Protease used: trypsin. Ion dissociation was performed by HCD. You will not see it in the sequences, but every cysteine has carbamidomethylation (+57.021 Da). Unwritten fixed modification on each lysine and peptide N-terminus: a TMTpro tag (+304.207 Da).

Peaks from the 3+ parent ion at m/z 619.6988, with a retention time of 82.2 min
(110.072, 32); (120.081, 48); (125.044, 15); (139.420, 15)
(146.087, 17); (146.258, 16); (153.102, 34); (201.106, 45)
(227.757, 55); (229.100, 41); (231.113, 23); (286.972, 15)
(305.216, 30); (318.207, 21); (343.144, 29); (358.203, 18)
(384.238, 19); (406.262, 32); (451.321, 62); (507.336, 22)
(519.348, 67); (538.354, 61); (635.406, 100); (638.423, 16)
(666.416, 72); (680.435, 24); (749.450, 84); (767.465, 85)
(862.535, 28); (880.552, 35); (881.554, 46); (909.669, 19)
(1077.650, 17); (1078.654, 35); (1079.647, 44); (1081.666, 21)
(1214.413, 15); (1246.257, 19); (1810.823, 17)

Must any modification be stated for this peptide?
None to report.

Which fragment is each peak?
451.32 y1 +K
538.35 y2 +S
635.41 y3 +P
318.21 y3++
749.45 y4 +N
406.26 b1 +T
519.35 b2 +I
666.42 b3 +F
767.47 b4 +T
880.55 b5 +L
862.54 b5-H2O
638.42 a3
201.11 PM-CO internal
229.10 PM internal
343.14 PMN internal
120.08 imm F
305.22 cleaved tag

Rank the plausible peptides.
TIFTLPMNPSK
Posterior probability: 0.99

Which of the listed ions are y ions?
y1, y2, y3 and y4.

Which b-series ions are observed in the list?
b1, b2, b3, b4 and b5.